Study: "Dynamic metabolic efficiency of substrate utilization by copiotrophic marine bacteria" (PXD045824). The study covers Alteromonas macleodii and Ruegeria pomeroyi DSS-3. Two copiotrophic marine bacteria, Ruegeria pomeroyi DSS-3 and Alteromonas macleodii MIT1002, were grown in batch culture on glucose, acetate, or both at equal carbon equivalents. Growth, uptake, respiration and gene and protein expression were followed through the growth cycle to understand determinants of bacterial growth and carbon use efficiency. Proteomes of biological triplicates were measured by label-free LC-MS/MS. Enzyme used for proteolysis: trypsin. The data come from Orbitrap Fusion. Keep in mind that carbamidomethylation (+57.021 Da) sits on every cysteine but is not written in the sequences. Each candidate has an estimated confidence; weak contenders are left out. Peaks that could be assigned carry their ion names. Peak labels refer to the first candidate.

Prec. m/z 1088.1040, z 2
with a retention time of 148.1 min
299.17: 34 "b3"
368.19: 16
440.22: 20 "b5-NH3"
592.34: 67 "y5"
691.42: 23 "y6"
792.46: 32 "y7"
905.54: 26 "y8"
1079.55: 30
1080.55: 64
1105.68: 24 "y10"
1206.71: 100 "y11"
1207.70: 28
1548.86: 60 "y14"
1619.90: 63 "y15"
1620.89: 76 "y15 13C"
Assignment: IGQTGVADNLTSLLTVLNAFK
Estimated confidence: probable, 90%
Not ruled out: nothing close
Modified residues: none | Molecular formula: C97H163N25O31 | Theoretical neutral mass: 2174.1947 Da | Precursor error: -0.6 ppm | Cleavages seen: 9 of 20 | Protein match: R body protein RebB-like protein (SPOA0399, Q5LKI2) | Position in protein: 86-106 | Taxon: Ruegeria pomeroyi | Observed mass: 2174.193 Da | Residues the ladder does not order: I1-Q3, T4-V6, D8-L10, S12-L13, L17-K21